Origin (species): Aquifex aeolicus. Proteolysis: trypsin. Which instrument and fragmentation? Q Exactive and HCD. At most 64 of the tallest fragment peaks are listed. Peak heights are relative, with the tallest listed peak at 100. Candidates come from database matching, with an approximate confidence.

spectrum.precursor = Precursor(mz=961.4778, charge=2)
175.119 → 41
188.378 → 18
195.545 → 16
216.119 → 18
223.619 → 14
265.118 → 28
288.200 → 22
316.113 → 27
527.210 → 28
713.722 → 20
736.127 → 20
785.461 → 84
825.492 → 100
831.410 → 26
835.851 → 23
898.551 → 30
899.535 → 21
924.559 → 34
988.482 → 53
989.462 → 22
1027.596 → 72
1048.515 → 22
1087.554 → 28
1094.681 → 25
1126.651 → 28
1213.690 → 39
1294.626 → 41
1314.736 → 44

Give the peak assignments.
175.119 (y1) | 265.118 (a2) | 288.200 (y2) | 316.113 (EGE internal) | 785.461 (y7) | 898.551 (y8) | 1027.596 (y9) | 1126.651 (y10) | 1213.690 (y11) | 1314.736 (y12)

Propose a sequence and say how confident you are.
YEGEETSVEIGNNVIIR (very high, 99%)

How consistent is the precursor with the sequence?
The calculated m/z equals 961.4787; accordingly, the error equals -1.0 ppm.

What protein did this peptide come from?
Acyl-[acyl-carrier-protein]--UDP-N-acetylglucosamine O-acyltransferase (lpxA, O66862), residues 72 to 88.

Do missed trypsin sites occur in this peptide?
The peptide contains none.